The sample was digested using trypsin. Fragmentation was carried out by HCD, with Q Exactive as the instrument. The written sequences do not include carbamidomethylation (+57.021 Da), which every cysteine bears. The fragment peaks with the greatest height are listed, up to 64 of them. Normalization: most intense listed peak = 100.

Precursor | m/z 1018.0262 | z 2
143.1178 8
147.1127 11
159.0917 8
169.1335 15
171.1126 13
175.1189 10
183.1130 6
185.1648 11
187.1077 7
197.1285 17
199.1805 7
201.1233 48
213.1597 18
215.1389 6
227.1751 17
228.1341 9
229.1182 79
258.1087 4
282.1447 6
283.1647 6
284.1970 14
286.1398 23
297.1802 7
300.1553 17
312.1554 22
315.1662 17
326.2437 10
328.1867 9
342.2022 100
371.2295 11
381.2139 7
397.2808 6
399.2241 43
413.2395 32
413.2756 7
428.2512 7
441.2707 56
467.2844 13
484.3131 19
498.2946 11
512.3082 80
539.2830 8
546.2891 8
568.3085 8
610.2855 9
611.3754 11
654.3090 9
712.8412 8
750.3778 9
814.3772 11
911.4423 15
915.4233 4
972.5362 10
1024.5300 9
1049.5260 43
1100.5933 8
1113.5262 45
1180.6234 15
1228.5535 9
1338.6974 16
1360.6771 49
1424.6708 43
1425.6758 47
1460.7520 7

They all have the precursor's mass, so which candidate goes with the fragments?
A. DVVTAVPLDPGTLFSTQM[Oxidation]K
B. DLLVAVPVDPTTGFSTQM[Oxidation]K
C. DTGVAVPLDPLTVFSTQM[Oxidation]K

The answer is DLLVAVPVDPTTGFSTQM[Oxidation]K, option B. Series b and y, matched ions: 2 for A, 13 for B and 2 for C.

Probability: 0.99
Matched peaks: 143.1178 internal VA-CO | 147.1127 y1 | 169.1335 internal VP-CO | 171.1126 internal VA | 185.1648 internal LV-CO | 197.1285 internal VP | 199.1805 internal LL-CO | 201.1233 a2 | 213.1597 internal LV | 227.1751 internal LL | 229.1182 b2 | 282.1447 internal PTT-H2O | 284.1970 internal LVA | 300.1553 internal PTT | 312.1554 internal PVD | 326.2437 internal LLV | 342.2022 b3 | 397.2808 internal LLVA | 413.2756 a4 | 441.2707 b4 | 484.3131 a5 | 512.3082 b5 | 546.2891 y5-CH4SO | 610.2855 y5 | 611.3754 b6 | 712.8412 y13++ | 750.3778 y7-CH4SO | 814.3772 y7 | 915.4233 y8 | 1049.5260 y10-CH4SO | 1113.5262 y10 | 1228.5535 y11 | 1360.6771 y13-CH4SO | 1424.6708 y13 | 1425.6758 y13 isotope